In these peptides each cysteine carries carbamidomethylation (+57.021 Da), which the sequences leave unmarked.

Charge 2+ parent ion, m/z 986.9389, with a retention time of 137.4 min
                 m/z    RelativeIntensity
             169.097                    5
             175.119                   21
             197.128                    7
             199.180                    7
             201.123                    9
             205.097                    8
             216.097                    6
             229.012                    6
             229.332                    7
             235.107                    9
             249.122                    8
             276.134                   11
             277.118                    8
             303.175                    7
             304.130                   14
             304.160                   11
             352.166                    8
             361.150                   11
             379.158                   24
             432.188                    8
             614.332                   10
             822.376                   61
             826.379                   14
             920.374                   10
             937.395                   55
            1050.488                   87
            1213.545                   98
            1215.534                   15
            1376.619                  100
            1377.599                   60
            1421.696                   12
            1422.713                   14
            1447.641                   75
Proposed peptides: {"SSFGFAYYLDTCKEER": "firm"}
Molecular formula: C88H125N21O29S
Theoretical neutral mass: 1971.8673 Da
Matched intensity: 77%
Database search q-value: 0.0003
Measured neutral mass: 1971.863 Da
Residues whose order the peaks leave open: S1-F3, T11-E14
Assignments:
  175.119 y1
  205.097 FG internal
  235.107 SF internal
  276.134 GFA internal
  304.130 b3-H2O
  304.160 y2
  352.166 FGF internal
  361.150 b4-H2O
  379.158 b4
  822.376 y6
  826.379 y13²⁺
  920.374 y7-NH3
  937.395 y7
  1050.488 y8
  1213.545 y9
  1376.619 y10
  1447.641 y11

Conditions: Cleavage enzyme: trypsin. Instrument: Orbitrap Fusion.